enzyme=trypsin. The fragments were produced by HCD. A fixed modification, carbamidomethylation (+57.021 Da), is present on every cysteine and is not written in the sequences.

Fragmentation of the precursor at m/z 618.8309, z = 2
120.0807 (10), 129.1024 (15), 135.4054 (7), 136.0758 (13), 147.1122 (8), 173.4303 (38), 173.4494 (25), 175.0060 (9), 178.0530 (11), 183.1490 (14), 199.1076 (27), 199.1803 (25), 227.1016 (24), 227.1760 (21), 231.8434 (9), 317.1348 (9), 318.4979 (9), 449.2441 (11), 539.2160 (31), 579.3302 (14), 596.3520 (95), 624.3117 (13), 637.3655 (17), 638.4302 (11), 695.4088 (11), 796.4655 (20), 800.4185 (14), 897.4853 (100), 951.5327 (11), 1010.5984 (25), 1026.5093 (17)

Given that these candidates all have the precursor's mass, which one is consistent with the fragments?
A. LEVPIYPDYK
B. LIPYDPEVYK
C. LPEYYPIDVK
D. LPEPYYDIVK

(D)

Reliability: 99%
Assignments: 129.1024 y1-H2O; 136.0758 imm(Y); 147.1122 y1; 183.1490 a2; 449.2441 y7(2+); 539.2160 PYYD internal; 637.3655 y5; 800.4185 y6; 897.4853 y7; 1026.5093 y8